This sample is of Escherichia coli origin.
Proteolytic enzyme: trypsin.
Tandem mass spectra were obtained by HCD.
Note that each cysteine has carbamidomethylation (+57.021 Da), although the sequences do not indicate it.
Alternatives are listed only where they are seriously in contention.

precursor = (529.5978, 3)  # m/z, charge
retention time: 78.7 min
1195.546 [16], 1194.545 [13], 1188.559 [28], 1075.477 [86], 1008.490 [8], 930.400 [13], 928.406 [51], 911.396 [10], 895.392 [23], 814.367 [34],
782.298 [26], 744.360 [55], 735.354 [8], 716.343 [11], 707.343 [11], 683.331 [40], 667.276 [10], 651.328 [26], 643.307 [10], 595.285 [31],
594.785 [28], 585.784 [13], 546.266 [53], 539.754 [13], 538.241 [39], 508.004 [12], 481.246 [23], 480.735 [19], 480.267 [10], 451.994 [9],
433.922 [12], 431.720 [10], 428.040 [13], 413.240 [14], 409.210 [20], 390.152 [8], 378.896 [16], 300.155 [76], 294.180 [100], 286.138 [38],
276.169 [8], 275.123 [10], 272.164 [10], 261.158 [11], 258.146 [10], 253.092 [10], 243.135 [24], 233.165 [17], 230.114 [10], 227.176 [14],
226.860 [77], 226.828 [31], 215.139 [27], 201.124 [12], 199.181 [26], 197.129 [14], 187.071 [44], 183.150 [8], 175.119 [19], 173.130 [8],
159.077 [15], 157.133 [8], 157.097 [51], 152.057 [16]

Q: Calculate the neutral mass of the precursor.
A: Neutral mass: 1585.772 Da; formula: (m/z − 1.00728) × 3.

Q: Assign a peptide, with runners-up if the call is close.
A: VGELLFNMHHDFK
Assignment confidence: high, 99%

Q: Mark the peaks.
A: y2 294.180, y3 409.210, y4 546.266, y5 683.331, y6 814.367, y7 928.406, y8 1075.477, y8(2+) 538.241, y9 1188.559, y9(2+) 594.785, y10(2+) 651.328, y12(2+) 744.360, b2 157.097, b3 286.138, y2-18 276.169, y7-17 911.396, y9-18(2+) 585.784, y11-17(2+) 707.343, y12-18(2+) 735.354, a3 258.146, internal GE-28 159.077, internal GE 187.071, internal LL-28 199.181, internal EL-28 215.139, internal LL 227.176, internal LF-28 233.165, internal EL 243.135, internal HD 253.092, internal LF 261.158, internal HH 275.123, internal GEL 300.155, internal HHD 390.152, internal GELL 413.240, y9(2+) iso1 595.285

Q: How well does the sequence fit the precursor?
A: Error +0.3 ppm vs. calculated m/z 529.5977.

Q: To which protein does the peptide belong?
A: Carboxy-S-adenosyl-L-methionine synthase (cmoA, Q8XCH6), residues 173 to 185.

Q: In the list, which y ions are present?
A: y2, y3, y4, y5, y6, y7, y8, y9, y10 and y12.

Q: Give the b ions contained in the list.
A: b2 and b3.